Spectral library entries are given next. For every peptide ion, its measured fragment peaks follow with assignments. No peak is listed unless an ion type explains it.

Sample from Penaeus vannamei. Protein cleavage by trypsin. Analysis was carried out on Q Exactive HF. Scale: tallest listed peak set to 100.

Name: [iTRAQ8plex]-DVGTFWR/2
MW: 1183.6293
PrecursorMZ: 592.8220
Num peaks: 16
112.087 9 immonium R-NH3
158.094 16 y_1-NH3
159.091 51 immonium W
175.119 100 y_1
305.209 18 cleaved tag
344.171 30 y_2-NH3
361.198 14 y_2
420.236 96 b_1
491.239 10 y_3-NH3
519.304 15 b_2
576.327 11 b_3
659.365 10 b_4-H2O
666.335 25 y_5
677.374 18 b_4
765.402 95 y_6
824.441 24 b_5
Probability: 99%

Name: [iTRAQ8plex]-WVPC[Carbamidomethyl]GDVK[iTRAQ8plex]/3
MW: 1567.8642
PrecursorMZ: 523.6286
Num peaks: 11
159.091 9 immonium W
430.139 18 int(PC[Carbamidomethyl]GD)
451.315 100 y_1
463.292 17 a_1
490.258 16 y_6++
491.289 66 b_1
550.385 19 y_2
562.364 13 a_2
590.360 44 b_2
722.434 18 y_4
882.464 10 y_5
Probability: 99%

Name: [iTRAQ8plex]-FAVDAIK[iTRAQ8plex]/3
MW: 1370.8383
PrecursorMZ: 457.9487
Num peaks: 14
282.704 4 y_2++
286.138 8 int(AVD)
305.209 16 cleaved tag
357.174 6 int(AVDA)
424.285 6 a_1
451.316 100 y_1
495.320 7 a_2
523.316 62 b_2
564.400 19 y_2
622.386 12 b_3
635.440 5 y_3
737.412 46 b_4
750.464 7 y_4
808.450 18 b_5
Probability: 90%